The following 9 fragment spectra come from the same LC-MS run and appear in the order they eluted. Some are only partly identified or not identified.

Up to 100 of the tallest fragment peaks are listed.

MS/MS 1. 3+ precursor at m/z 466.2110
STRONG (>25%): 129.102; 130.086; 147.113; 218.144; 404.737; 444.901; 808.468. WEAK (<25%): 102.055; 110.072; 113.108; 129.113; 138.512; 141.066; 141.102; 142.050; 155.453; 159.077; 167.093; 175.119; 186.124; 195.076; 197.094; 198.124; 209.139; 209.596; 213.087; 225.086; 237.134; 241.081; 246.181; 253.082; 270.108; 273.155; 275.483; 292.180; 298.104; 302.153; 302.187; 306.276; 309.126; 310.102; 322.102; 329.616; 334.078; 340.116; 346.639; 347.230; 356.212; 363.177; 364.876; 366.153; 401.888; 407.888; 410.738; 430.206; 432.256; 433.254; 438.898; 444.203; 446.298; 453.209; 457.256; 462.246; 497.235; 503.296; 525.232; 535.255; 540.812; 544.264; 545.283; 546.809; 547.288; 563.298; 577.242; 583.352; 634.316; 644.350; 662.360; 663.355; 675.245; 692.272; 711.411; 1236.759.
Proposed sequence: H[+57.0215]NGPNDASDGTVR (less likely); or [+57.0215]-HNGPNDASDGTVR (less likely)
Too few site-determining ions to place the modification firmly.
Fragment ions for the first candidate: 110.072: immonium H; 129.113: immonium R; 167.093: a1+; 175.119: y1+; 309.126: b2+; 346.639: b6++; 366.153: b3+; 432.256: y4+; 547.288: y5+; 577.242: b5+; 634.316: y6+; 675.245: b6-NH3+; 692.272: b6+

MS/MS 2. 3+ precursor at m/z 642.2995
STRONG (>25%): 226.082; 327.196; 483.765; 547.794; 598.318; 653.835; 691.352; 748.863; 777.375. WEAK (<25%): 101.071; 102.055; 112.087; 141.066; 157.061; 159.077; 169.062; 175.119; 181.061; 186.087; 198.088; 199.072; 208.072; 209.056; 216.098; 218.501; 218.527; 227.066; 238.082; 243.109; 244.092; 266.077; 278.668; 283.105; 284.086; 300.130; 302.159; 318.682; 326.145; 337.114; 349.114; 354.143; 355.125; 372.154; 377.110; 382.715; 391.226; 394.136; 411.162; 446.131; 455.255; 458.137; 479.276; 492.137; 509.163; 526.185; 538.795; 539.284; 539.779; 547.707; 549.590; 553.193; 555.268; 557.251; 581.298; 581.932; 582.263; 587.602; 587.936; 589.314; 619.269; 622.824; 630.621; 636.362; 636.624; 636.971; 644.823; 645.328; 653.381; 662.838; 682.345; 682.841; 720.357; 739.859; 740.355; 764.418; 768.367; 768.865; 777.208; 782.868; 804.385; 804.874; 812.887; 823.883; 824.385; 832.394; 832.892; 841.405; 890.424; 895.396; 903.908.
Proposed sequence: ENQGDE[+57.0215]TQGQQPPQRR (more likely than not)
Fragment ions: 101.071: immonium Q; 102.055: a1+; 112.087: immonium R-NH3; 175.119: y1+; 186.087: int. QG; 216.098: a2+; 226.082: b2-H2O+; 227.066: b2-NH3+; 243.109: int. NQ; 244.092: b2+; 278.668: y4++; 300.130: int. NQG; 318.682: y5-NH3++; 327.196: y5++; 354.143: b3-H2O+; 355.125: b3-NH3+; 372.154: b3+; 382.715: y6-NH3++; 391.226: y6++; 411.162: b4-H2O+; 455.255: y7++; 479.276: int. PPQR; 483.765: y8++; 526.185: b5-H2O+; 539.284: y9-NH3++; 547.794: y9++; 589.314: y10-H2O++; 598.318: y10++; 636.362: y5-NH3+; 636.624: precursor-NH3+++; 653.381: y5+; 682.345: y11-H2O++; 682.841: y11-NH3++; 691.352: y11++; 739.859: y12-H2O++; 740.355: y12-NH3++; 748.863: y12++; 764.418: y6-NH3+; 768.367: y13-H2O++; 768.865: y13-NH3++; 777.375: y13++; 832.394: y14-H2O++; 832.892: y14-NH3++; 841.405: y14++

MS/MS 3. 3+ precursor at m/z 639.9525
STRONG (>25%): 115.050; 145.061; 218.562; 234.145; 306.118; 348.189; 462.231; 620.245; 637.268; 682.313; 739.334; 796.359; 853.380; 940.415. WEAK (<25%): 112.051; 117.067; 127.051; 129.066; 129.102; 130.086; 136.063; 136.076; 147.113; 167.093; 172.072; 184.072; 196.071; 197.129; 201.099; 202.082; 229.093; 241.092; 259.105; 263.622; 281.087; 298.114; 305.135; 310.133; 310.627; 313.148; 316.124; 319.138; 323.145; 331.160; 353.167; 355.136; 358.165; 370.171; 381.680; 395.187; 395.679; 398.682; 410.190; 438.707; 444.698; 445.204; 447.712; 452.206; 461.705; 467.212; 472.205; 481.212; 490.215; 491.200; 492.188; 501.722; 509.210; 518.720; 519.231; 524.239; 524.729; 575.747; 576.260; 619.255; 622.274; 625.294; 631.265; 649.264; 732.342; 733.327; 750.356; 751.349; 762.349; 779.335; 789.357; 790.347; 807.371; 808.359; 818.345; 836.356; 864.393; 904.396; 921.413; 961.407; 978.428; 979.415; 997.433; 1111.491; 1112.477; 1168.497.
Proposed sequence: QH[+57.0215]GEQLGGGGSGGGGYNNSK (about even); or [+57.0215]-QHGEQLGGGGSGGGGYNNSK (less likely)
Too few site-determining ions to place the modification firmly.
Fragment ions for the first candidate: 115.050: int. GG; 117.067: int. GS-CO; 127.051: int. GS-H2O; 129.102: y1-H2O+; 130.086: y1-NH3+; 136.076: immonium Y; 145.061: int. GS; 147.113: y1+; 172.072: int. GGG; 184.072: int. NS-H2O; 201.099: int. NN-CO; 202.082: int. NS; 229.093: int. NN; 234.145: y2+; 259.105: int. GGGS; 298.114: int. NNS-H2O; 305.135: b2-H2O+; 306.118: b2-NH3+; 310.133: b5-H2O++; 310.627: b5-NH3++; 313.148: y5++; 316.124: int. NNS; 319.138: b5++; 323.145: b2+; 331.160: y3-NH3+; 348.189: y3+; 370.171: y7++; 395.187: b7-H2O++; 395.679: b7-NH3++; 398.682: y8++; 445.204: y4-NH3+; 452.206: b9-H2O++; 461.705: y10-H2O++; 462.231: y4+; 481.212: b10-NH3++; 490.215: y11-H2O++; 491.200: b4-H2O+; 492.188: b4-NH3+; 509.210: b4+; 518.720: y12-H2O++; 524.239: b11-H2O++; 524.729: b11-NH3++; 575.747: y14-H2O++; 619.255: b5-H2O+; 620.245: b5-NH3+; 625.294: y5+; 637.268: b5+; 682.313: y6+; 732.342: b6-H2O+; 733.327: b6-NH3+; 739.334: y7+; 750.356: b6+; 779.335: y8-NH3+; 789.357: b7-H2O+; 790.347: b7-NH3+; 796.359: y8+; 807.371: b7+; 836.356: y9-NH3+; 853.380: y9+; 864.393: b8+; 904.396: b9-NH3+; 921.413: b9+; 940.415: y10+; 961.407: b10-NH3+; 978.428: b10+; 979.415: y11-H2O+; 997.433: y11+; 1168.497: y14+

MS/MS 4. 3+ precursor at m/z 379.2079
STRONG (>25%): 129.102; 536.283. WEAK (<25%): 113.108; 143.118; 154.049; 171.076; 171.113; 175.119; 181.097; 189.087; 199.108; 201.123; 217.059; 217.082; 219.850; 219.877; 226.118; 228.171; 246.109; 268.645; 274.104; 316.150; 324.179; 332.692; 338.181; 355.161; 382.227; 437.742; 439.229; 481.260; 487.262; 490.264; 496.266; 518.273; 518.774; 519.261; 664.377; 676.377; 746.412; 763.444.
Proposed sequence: [+57.0215]-VSEVKPTYR (more likely than not)
Fragment ions: 129.102: a1+; 171.113: int. PT-CO; 175.119: y1+; 181.097: int. PT-H2O; 189.087: int. SE-CO; 199.108: int. PT; 217.082: int. SE; 226.118: b2-H2O+; 228.171: int. VK; 268.645: y4++; 316.150: int. SEV; 324.179: y5-NH3++; 332.692: y5++; 338.181: y2+; 355.161: b3-H2O+; 382.227: y6++; 437.742: y7-H2O++; 439.229: y3+; 490.264: y8++; 518.273: y4-H2O+; 519.261: y4-NH3+; 536.283: y4+; 664.377: y5+; 746.412: y6-NH3+; 763.444: y6+

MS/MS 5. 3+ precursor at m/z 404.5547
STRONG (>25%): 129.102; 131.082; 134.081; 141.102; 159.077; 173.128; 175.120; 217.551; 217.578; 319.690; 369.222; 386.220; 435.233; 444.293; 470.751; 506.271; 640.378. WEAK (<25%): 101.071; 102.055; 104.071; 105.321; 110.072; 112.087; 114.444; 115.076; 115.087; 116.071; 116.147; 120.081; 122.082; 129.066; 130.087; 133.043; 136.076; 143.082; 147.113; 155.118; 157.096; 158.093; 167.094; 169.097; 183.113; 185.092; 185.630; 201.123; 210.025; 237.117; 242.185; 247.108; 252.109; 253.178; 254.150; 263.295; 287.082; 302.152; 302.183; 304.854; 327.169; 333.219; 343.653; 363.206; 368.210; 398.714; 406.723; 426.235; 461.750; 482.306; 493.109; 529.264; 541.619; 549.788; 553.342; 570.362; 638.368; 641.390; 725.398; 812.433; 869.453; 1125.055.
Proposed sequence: LSAAGSSH[+57.0215]GLVR (more likely than not)
Fragment ions: 110.072: immonium H; 112.087: immonium R-NH3; 158.093: y1-NH3+; 173.128: a2+; 175.120: y1+; 183.113: b2-H2O+; 201.123: b2+; 254.150: b3-H2O+; 319.690: y5++; 363.206: y6++; 406.723: y7++; 426.235: y8-H2O++; 435.233: y8++; 444.293: y4+; 461.750: y9-H2O++; 470.751: y9++; 506.271: y10++; 549.788: y11++; 638.368: y5+; 725.398: y6+; 812.433: y7+; 869.453: y8+

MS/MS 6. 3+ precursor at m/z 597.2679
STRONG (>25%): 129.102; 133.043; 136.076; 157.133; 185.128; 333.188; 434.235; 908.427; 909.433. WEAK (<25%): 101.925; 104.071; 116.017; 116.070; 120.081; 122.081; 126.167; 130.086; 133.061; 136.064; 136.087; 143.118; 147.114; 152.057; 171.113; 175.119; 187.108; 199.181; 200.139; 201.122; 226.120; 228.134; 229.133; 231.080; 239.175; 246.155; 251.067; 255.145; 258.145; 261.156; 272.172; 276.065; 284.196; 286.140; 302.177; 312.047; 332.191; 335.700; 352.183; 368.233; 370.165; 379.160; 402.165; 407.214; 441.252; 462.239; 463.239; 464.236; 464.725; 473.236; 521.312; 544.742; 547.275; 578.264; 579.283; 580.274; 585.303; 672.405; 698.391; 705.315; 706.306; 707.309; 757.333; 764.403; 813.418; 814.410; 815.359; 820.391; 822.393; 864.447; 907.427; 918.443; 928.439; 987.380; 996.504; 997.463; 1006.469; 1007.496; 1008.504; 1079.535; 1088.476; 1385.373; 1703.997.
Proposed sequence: [+57.0215]-LLMM[+15.9949]AGIDDC[+57.0215]YTSAR (about even); or [+57.0215]-LLM[+15.9949]MAGIDDC[+57.0215]YTSAR (less likely)
Too few site-determining ions to place the modification firmly.
Source protein: Small ribosomal subunit protein uS5 (RPS2, P15880)
Fragment ions for the first candidate: 133.043: immonium C(cam); 136.076: immonium Y; 143.118: a1+; 171.113: b1+; 175.119: y1+; 229.133: y2-NH3+; 246.155: y2+; 284.196: b2+; 286.140: int. GID; 333.188: y3+; 370.165: y6-H2O++; 434.235: y4+; 579.283: y5-H2O+; 580.274: y5-NH3+; 757.333: y6+; 918.443: b8+; 987.380: y8+

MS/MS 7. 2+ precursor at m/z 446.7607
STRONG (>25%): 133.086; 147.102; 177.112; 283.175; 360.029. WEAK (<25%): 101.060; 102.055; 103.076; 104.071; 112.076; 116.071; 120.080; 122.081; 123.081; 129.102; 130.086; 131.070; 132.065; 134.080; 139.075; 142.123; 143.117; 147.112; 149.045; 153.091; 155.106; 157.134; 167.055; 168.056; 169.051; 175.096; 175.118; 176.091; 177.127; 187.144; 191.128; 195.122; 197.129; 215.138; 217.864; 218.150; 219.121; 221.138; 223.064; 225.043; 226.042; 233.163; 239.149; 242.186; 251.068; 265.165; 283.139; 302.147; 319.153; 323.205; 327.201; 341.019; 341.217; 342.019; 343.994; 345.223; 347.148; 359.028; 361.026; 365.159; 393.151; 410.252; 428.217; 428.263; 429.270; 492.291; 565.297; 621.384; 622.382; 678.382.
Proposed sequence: LTIAFQ[+0.9840]AK (less likely)
Fragment ions: 120.080: immonium F; 129.102: y1-H2O+; 130.086: y1-NH3+; 147.112: y1+; 187.144: a2+; 197.129: b2-H2O+; 215.138: b2+; 218.150: y2+; 565.297: y5+; 678.382: y6+

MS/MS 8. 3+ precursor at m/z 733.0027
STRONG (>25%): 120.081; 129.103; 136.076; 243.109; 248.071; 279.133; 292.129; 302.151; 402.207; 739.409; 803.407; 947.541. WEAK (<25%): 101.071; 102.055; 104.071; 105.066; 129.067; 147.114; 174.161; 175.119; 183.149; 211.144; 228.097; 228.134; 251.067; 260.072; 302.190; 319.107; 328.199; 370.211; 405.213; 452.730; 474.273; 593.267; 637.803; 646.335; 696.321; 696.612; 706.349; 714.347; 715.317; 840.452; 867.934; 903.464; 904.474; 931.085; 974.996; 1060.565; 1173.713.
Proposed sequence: GANLEEVNDEGYTPLM[+15.9949]EAAR isolated at M+2 (highly likely)
Calculated monoisotopic mass: 2193.9848 Da; Source protein: Ankyrin repeat and KH domain-containing protein 1 (ANKHD1, Q8IWZ3)
Fragment ions: 101.071: a2+; 102.055: immonium E; 129.067: b2+; 136.076: immonium Y; 175.119: y1+; 243.109: b3+; 370.211: y7-CH4SO++; 402.207: y7++; 452.730: y8++; 593.267: y5+; 696.321: b7-NH3+; 706.349: y6+; 739.409: y7-CH4SO+; 803.407: y7+; 840.452: y8-CH4SO+

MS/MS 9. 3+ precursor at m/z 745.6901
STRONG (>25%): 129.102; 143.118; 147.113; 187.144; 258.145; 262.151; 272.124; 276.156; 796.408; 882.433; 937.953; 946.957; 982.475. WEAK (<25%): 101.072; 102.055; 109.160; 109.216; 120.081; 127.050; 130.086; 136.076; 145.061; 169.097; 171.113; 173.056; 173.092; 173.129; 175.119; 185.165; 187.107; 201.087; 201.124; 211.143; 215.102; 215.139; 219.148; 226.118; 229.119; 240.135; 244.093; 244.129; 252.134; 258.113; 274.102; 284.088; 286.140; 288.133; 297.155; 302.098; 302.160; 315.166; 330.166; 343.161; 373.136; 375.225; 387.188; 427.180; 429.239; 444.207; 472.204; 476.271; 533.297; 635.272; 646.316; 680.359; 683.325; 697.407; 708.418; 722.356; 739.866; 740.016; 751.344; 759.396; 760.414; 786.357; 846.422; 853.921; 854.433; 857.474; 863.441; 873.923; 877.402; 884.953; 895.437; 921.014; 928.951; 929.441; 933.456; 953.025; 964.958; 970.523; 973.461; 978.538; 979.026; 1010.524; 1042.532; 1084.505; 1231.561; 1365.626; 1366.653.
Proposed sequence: GDVAEGDLIEH[+57.0215]FSQFGTVEK (about even); or GDVAEGDLIE[+57.0215]HFSQFGTVEK (less likely)
Too few site-determining ions to place the modification firmly.
Fragment ions for the first candidate: 101.072: immonium Q; 102.055: immonium E; 120.081: immonium F; 129.102: y1-H2O+; 130.086: y1-NH3+; 143.118: int. VA-CO; 145.061: a2+; 147.113: y1+; 171.113: int. VA; 173.056: b2+; 173.092: int. AE-CO; 173.129: int. TV-CO; 187.107: int. DV-CO; 201.087: int. AE; 201.124: int. TV; 215.102: int. DV; 229.119: int. DL; 244.129: a3+; 258.145: y2-H2O+; 272.124: b3+; 276.156: y2+; 284.088: int. EGD-H2O; 286.140: int. DVA; 302.098: int. EGD; 315.166: a4+; 330.166: int. TVE; 343.161: b4+; 373.136: int. AEGD; 375.225: y3+; 387.188: int. GTVE; 444.207: a5+; 472.204: b5+; 476.271: y4+; 533.297: y5+; 680.359: y6+; 683.325: y11++; 739.866: y12++; 740.016: precursor-NH3+++; 796.408: y13++; 853.921: y14++; 873.923: y15-NH3++; 882.433: y15++; 937.953: y16-H2O++; 946.957: y16++; 973.461: y17-H2O++; 982.475: y17++

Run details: Source organism: Homo sapiens. The study maps RNA-binding proteins (the RBPome) of primary T helper cells by UV crosslinking followed by oligo-dT RNA interactome capture and orthogonal organic phase separation. This human RNA interactome capture subset compares UV-crosslinked with non-crosslinked CD4+ T cell blasts cultured under TH0 conditions from separate donors, plus one induced regulatory T cell sample. UV crosslinking, oligo-dT capture, RNase A elution, acetone precipitation, urea denaturation, reduction/alkylation, Lys-C/trypsin digestion, C18 StageTip; EASY-nLC 1000, 50 cm C18 column, 100-min gradient, Q Exactive HF-X, DDA top 12 HCD, positive mode. Enzyme: trypsin. Fragmentation was done with HCD.